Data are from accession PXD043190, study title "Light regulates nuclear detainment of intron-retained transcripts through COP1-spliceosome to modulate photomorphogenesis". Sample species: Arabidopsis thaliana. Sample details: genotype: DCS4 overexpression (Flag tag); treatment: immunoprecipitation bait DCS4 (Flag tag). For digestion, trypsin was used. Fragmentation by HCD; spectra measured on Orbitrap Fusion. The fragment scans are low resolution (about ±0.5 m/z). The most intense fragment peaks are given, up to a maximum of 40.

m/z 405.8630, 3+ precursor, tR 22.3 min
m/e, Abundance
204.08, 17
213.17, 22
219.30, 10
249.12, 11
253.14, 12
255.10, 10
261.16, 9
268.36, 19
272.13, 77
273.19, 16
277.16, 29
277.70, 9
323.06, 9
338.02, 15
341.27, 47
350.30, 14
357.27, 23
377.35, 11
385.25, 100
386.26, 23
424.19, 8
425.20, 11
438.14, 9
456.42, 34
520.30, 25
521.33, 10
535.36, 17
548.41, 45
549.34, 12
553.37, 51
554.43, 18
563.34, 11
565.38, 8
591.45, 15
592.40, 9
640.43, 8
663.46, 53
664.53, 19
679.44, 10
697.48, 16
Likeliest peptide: RDLYDPDHGK
Estimated confidence: 99%
Not ruled out: none close
Mods: none; Elemental formula: C52H78N16O18; Calculated mass: 1214.5680 Da; Share of listed intensity explained: 65%; Measured neutral mass: 1214.567 Da; Stretches of unproven order: R1-D2, G9-K10
Ion assignments: 204.08: y2, 272.13: b2, 277.16: y5^2, 341.27: y3, 357.27: a3 or b9^3, 385.25: b3, 386.26: b3 iso1, 456.42: y4, 535.36: b9^2 or y5-H2O, 548.41: b4, 549.34: b4 iso1, 553.37: y5, 554.43: y5 iso1, 663.46: b5, 664.53: b5 iso1